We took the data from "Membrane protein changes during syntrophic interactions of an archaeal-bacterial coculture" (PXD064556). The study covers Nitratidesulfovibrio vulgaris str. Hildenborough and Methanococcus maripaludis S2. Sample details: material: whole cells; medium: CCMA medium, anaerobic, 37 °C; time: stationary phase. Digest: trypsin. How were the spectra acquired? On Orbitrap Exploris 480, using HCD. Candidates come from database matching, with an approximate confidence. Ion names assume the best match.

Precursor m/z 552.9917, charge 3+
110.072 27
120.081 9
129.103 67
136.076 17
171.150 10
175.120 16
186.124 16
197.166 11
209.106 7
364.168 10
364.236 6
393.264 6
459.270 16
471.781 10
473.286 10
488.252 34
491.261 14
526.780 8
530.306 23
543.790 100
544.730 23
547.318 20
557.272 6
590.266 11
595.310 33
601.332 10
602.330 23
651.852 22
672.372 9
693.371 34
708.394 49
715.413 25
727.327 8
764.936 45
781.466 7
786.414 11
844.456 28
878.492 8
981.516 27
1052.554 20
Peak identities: 175.120 y1 +R; 473.286 y4 +NLA; 602.330 y5 +E; 715.413 y6 +I; 844.456 y7 +E; 981.516 y8 +H; 491.261 y8++; 1052.554 y9 +A; 526.780 y9++; 595.310 y10++ +H; 651.852 y11++ +L; 708.394 y12++ +L; 764.936 y13++ +L; 471.781 b8++; 547.318 p-NH3+++; 209.106 internal-HA; 364.236 internal-LLH; 110.072 imm. H
Shortlist:
1) KLLLHAHEIENLAR (0.99)
Elemental formula: C74H125N23O20 | Share of listed intensity explained: 47% | Source protein: SsrA-binding protein (smpB, Q72DV1) | Position in protein: 85-98